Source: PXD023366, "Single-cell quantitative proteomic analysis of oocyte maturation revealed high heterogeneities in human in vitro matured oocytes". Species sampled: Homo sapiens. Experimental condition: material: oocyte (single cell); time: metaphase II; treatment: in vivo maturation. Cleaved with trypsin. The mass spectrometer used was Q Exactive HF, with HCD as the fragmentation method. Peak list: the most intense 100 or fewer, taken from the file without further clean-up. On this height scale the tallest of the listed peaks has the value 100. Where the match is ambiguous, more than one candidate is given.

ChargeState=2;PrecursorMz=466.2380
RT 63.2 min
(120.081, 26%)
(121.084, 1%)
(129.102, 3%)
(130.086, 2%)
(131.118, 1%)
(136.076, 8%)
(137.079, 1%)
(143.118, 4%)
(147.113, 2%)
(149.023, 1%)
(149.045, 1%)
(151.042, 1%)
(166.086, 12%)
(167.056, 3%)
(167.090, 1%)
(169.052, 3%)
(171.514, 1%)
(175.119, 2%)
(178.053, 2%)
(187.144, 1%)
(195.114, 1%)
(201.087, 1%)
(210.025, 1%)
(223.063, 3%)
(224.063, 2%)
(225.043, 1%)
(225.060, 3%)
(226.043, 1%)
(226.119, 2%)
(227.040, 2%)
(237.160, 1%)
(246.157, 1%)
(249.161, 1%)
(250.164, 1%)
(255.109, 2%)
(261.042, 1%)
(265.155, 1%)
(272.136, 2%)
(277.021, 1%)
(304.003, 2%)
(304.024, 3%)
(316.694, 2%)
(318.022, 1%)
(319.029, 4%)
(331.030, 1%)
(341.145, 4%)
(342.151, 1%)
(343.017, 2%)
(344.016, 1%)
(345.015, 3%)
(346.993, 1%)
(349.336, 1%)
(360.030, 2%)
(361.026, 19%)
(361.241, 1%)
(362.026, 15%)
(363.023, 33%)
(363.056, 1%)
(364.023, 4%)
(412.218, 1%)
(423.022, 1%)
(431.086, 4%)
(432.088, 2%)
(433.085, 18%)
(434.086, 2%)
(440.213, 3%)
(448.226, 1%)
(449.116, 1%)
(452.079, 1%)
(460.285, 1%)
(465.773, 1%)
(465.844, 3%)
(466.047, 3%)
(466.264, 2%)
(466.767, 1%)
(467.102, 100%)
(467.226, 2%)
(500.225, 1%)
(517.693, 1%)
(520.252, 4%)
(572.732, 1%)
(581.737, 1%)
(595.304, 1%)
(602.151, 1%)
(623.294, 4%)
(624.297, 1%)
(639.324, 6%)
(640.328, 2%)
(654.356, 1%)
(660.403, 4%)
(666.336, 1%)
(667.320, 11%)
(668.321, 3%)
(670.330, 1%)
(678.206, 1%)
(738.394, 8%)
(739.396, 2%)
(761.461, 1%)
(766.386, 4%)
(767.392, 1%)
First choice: DRFTFVF (leaning, 80%)
Peak identities:
mz,ion
120.081,immonium F
121.084,immonium F isotope
166.086,y1
167.090,y1 isotope
255.109,b2-NH3
265.155,y2
272.136,b2
520.252,b4
639.324,a5
640.328,a5 isotope
667.320,b5
668.321,b5 isotope
738.394,a6
739.396,a6 isotope
766.386,b6
767.392,b6 isotope